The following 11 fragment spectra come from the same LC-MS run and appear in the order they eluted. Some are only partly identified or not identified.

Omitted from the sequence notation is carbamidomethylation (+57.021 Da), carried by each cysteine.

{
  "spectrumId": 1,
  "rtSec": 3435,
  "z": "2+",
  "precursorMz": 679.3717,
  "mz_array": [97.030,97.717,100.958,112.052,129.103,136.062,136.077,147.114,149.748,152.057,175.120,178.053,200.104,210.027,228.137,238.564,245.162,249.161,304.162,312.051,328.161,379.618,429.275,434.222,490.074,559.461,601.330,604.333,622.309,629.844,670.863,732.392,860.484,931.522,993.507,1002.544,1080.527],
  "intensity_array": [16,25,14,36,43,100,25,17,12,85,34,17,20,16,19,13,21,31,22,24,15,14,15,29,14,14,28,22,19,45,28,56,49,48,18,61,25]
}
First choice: VGAQAAKQAVMQR
Confidence: 99%
Assigned peaks:
ion	m/z
y9	1002.544
y6	732.392
y7	860.484
y8	931.522
y12^2+	629.844
a2	129.103
y1	175.120
y3	434.222
precursor-NH3^2+	670.863
y11^2+	601.330
y5	604.333
internal-AQ	200.104
b3	228.137

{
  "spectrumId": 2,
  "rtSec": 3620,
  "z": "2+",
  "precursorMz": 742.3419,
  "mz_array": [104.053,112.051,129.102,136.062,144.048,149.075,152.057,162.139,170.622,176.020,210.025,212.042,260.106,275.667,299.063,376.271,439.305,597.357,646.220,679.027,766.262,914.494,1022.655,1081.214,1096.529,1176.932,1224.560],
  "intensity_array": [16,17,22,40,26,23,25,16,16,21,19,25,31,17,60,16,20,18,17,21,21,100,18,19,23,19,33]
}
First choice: MQEYESQQAEIK
Confidence: 60%
Other contenders: something unlisted, probability 40%
Assigned peaks:
ion	m/z
y10	1224.560
b2	260.106
y1-H2O	129.102
imm. M	104.053

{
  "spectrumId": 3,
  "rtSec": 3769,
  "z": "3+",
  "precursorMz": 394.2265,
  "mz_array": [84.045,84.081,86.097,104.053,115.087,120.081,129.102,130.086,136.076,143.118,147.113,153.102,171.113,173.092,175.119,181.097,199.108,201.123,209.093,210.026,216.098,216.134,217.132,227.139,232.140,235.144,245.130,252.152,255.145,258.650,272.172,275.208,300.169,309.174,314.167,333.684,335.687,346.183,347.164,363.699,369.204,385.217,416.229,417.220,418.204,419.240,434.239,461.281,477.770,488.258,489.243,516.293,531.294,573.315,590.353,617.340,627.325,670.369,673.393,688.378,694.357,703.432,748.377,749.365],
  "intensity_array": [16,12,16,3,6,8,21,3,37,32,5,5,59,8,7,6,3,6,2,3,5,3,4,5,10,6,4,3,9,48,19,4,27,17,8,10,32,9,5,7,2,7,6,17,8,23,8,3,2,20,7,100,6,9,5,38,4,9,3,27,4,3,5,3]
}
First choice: VYSQISIDKK
Confidence: 90%
Species: Staphylococcus aureus
Assigned peaks:
ion	m/z
imm. Y	136.076
y1-H2O	129.102
imm. L/I	86.097
imm. Q-NH3	84.045
imm. K-NH3	84.081
b5-H2O	573.315
a2	235.144
y1	147.113
y5	590.353
b2-H2O	245.130
y2	275.208
y1-NH3	130.086
y6	703.432
Probably mixed in: VATPFPR/2 at m/z 394.23, with b2 171.113, y1 175.119, y2 272.172, y3 419.240, y4 516.293, y5 617.340, y6 688.378

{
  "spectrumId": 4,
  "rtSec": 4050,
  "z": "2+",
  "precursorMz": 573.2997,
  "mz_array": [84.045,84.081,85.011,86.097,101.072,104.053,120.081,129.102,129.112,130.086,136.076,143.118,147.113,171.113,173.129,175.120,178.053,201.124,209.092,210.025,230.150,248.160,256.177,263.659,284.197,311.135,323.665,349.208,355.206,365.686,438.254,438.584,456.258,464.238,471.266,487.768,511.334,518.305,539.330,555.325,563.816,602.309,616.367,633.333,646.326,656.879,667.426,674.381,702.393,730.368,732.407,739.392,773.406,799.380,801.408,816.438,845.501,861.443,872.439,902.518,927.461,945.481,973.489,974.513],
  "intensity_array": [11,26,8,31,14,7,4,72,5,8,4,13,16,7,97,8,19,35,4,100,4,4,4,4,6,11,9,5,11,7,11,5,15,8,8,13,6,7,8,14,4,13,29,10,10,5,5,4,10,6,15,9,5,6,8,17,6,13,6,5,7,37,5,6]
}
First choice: TVENFVTHAK
Confidence: 99%
Species: Staphylococcus aureus
Assigned peaks:
ion	m/z
a2	173.129
y1-H2O	129.102
y8	945.481
b2	201.124
imm. K-NH3	84.081
y7	816.438
y1	147.113
y4	456.258
y5	555.325
imm. E-H2O	84.045
y3	355.206
y6	702.393
y1-NH3	130.086
y8-H2O^2+	464.238
y8-H2O	927.461
imm. F	120.081

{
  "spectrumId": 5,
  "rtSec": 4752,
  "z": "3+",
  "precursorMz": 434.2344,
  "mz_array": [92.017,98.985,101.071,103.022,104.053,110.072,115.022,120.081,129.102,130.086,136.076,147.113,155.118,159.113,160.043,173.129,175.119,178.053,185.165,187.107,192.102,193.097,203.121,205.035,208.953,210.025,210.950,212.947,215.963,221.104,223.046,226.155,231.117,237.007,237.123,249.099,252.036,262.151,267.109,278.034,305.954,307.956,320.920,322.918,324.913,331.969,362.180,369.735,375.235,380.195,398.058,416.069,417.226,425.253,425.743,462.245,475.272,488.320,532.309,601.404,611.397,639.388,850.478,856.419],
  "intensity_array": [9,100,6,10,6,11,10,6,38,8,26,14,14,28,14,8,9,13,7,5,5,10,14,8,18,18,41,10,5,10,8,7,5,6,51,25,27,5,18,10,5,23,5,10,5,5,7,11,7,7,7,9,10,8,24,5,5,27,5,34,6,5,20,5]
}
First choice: TYSVPNHIIEK
Confidence: 90%
Species: Staphylococcus aureus
Assigned peaks:
ion	m/z
a2	237.123
y1-H2O	129.102
imm. Y	136.076
y7^2+	425.743
y7	850.478
y1	147.113
imm. H	110.072
y7-NH3^2+	417.226
y1-NH3	130.086
y5	639.388
y8^2+	475.272

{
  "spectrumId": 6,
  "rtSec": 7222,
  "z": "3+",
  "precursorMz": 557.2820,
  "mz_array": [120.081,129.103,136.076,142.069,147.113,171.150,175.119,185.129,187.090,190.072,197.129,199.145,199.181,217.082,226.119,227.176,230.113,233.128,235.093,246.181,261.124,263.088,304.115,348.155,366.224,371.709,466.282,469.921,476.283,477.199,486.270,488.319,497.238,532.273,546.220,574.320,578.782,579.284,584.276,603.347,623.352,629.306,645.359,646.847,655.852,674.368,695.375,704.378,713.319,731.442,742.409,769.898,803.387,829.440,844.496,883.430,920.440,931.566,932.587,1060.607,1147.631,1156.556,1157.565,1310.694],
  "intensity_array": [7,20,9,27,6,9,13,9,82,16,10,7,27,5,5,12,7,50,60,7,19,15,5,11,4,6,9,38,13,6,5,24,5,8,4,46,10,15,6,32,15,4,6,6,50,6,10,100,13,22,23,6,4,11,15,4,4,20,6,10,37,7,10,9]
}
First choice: MMPYSESLKDTLVR
Confidence: 99%
Species: Staphylococcus aureus
Assigned peaks:
ion	m/z
y12^2+	704.378
a2	235.093
internal-PY-CO	233.128
y11^2+	655.852
y10^2+	574.320
y12^3+	469.921
y10	1147.631
y5	603.347
y4	488.319
y6	731.442
y8	931.566
internal-PY	261.124
b2	263.088
y1	175.119
internal-PYS	348.155
y12-H2O^2+	695.375
y9	1060.607
y8^2+	466.282
y11	1310.694
imm. Y	136.076
internal-PYSE	477.199
y13^2+	769.898
y11-H2O^2+	646.847
internal-SES	304.115
internal-SE	217.082
y6^2+	366.224

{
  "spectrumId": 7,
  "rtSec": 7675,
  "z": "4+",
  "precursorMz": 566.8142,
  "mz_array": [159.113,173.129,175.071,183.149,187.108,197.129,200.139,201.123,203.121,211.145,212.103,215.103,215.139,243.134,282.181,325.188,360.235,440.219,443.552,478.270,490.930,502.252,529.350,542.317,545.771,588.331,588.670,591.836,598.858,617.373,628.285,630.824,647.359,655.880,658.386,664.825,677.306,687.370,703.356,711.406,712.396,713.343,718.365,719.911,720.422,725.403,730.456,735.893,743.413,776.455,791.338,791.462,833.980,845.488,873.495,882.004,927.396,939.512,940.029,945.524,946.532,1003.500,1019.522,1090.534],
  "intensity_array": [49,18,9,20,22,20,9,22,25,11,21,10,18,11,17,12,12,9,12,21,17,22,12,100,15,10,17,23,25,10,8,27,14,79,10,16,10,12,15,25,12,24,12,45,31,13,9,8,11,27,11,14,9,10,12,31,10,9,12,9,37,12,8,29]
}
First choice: LSSVDPNLQNIPVRLEEGRK
Confidence: 90%
Assigned peaks:
ion	m/z
y9^2+	542.317
y11^2+	655.880
y12^2+	719.911
y15^2+	882.004
y13^2+	776.455
y10^2+	598.858
b7	713.343
b5	502.252
b2	201.123
a2	173.129
y15^3+ 13C	588.670
y11-NH3^2+	647.359
y15-NH3^2+	873.495
internal-PNL	325.188
y3	360.235
y15^3+	588.331
y16^2+	939.512

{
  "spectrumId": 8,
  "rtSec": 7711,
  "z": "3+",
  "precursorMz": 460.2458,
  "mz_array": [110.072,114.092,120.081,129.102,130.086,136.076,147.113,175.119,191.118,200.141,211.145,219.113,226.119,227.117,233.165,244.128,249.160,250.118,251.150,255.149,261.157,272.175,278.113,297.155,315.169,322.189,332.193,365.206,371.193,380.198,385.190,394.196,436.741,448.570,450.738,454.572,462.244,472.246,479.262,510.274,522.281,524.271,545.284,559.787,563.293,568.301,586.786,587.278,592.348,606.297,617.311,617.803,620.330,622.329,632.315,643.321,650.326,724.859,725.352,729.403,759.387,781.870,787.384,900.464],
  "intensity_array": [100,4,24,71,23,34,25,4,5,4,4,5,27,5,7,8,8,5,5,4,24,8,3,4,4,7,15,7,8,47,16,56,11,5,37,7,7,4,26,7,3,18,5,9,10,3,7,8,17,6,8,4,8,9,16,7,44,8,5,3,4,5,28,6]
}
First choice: SRAFTSHLFANK
Confidence: 99%
Species: Staphylococcus aureus
Assigned peaks:
ion	m/z
imm. H	110.072
y1-H2O	129.102
b7^2+	394.196
b6	650.326
b8^2+	450.738
b7	787.384
y4	479.262
y1	147.113
y2	261.157
imm. F	120.081
y1-NH3	130.086
b9^2+	524.271
y5	592.348
b6-H2O	632.315
b7-H2O^2+	385.190
y3	332.193
b5	563.293
b10^2+	559.787
a6	622.329
y2-NH3	244.128
b4	462.244
y6^2+	365.206
precursor-NH3^3+	454.572
b8	900.464
internal-HL	251.150
b2-NH3	227.117
internal-AF	219.113
b5-H2O	545.284
internal-AF-CO	191.118
a7	759.387
y3-NH3	315.169
y6	729.403
y10^2+	568.301

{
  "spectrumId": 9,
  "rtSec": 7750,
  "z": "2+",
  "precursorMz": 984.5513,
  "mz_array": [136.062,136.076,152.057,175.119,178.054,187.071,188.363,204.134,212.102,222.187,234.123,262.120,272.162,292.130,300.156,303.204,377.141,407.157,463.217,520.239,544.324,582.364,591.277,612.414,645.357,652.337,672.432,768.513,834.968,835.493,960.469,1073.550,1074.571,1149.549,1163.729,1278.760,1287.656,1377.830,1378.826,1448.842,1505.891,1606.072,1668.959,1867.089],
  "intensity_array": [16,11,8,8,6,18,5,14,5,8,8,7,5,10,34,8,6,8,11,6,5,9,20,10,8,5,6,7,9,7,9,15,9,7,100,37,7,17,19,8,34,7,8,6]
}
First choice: DALYGAVDPNAIRPLVVGK
Confidence: 99%
Species: Staphylococcus aureus
Assigned peaks:
ion	m/z
y11	1163.729
y12	1278.760
y15	1505.891
b3	300.156
b6	591.277
y13 13C	1378.826
b2	187.071
y13	1377.830
y2	204.134
b4	463.217
imm. Y	136.076
y6	612.414
internal-YGA	292.130
y16^2+	834.968
y11^2+	582.364
y14	1448.842
y16	1668.959
y3	303.204
y7	768.513
b5	520.239
a3	272.162
internal-PN	212.102

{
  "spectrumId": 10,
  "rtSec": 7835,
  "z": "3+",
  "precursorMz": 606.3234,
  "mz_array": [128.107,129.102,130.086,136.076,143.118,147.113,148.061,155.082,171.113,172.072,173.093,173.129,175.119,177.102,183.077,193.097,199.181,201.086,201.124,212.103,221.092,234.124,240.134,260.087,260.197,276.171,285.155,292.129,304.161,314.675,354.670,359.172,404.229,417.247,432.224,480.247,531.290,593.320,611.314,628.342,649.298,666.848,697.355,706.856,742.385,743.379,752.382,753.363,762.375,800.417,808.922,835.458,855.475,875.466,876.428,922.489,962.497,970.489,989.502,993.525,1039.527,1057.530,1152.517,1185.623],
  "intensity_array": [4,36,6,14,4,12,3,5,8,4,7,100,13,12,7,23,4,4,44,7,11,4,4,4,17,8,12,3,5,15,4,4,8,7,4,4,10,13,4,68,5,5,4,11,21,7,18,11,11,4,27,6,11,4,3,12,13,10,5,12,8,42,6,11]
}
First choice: SLLGNFKSDINPNIER
Confidence: 99%
Assigned peaks:
ion	m/z
a2	173.129
y5	628.342
b2	201.124
y9	1057.530
y14^2+	808.922
y6	742.385
y13^2+	752.382
y5^2+	314.675
y1	175.119
y10^2+	593.320
b9	962.497
internal-LGN	285.155
y10	1185.623
y7	855.475
y4	531.290
y8	970.489
y9-H2O	1039.527
internal-FK	276.171
internal-LG	171.113
y13-H2O^2+	743.379
internal-NP	212.103
y3	417.247
y2	304.161
y11^2+	666.848
internal-LG-CO	143.118
internal-GN	172.072
y14-NH3^2+	800.417
y5-NH3	611.314
internal-LGNF	432.224

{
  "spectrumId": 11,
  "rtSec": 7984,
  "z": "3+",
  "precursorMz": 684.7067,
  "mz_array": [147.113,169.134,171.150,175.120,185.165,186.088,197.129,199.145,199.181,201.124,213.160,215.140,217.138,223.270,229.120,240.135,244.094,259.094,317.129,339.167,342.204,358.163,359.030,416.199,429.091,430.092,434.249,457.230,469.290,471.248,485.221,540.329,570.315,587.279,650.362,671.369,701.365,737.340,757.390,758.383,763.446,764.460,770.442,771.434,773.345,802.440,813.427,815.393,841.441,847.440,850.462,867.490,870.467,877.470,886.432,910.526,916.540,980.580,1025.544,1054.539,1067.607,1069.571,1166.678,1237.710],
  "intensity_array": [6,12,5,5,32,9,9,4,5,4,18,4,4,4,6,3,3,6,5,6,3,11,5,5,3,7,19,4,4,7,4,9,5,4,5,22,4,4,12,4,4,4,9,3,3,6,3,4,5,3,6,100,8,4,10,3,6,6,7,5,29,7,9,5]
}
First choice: GQIKVGEEVEIIGLHDTSK
Confidence: 90%
Species: Staphylococcus aureus
Assigned peaks:
ion	m/z
y7	757.390
b2	186.088
y8	870.467
b10	1069.571
b16-H2O^2+	850.462
y1	147.113
b8	841.441
y5	587.279
y16^2+	877.470
y15^2+	813.427

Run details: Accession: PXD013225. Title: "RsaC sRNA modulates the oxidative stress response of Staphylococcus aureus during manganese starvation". The sample under study is from Staphylococcus aureus. Sample details: material: cytoplasmic proteins; method: label-free nanoLC-MS/MS. The proteins had been digested by trypsin.